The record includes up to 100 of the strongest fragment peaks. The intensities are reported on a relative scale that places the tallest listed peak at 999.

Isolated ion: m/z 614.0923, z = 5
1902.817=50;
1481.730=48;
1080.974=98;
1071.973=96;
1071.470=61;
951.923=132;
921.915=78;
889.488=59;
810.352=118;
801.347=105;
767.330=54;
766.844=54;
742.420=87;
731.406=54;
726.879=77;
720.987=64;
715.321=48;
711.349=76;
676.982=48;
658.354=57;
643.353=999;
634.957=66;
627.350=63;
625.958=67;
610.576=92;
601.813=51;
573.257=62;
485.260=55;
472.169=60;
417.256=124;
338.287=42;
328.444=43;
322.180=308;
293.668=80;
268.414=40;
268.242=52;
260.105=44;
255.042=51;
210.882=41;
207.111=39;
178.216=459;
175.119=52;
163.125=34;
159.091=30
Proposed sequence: MSSEMHSLHNHLQSPWSTSFVPEK[GG]R (strong, 90%)
Mods: a diglycine remnant of ubiquitin on K24
Calculated monoisotopic mass: 3065.4236 Da
Mass error: +0.5 ppm
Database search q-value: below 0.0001
Protein match: ORC ubiquitin ligase 1 (OBI1, Q5W0B1)
Species: Homo sapiens
Residues whose order the peaks leave open: M1-Q13, P15-W16, S17-S19, P22-E23
Annotation: 643.35 y4 | 322.18 y4 2+ | 951.92 b16 2+ | 417.26 y2 | 810.35 b14 2+ | 801.35 b14-H2O 2+ | 1080.97 b19-NH3 2+ | 742.42 y5 | 634.96 b16 3+ | 889.49 y6 | 766.84 b13 2+ | 175.12 y1 | 1902.82 b16 | 159.09 Imm-W

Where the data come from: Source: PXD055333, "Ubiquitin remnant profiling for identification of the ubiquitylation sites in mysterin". Taxonomy: Homo sapiens. Sample details: strain: HEK293T; material: cells; genotype: mysterin RZ finger mutant (H4509A) overexpression; extract: K-ε-GG ubiquitin remnant peptide enrichment. Proteins were digested with trypsin. The measurements used Orbitrap Fusion Lumos as the mass spectrometer and HCD for fragmentation.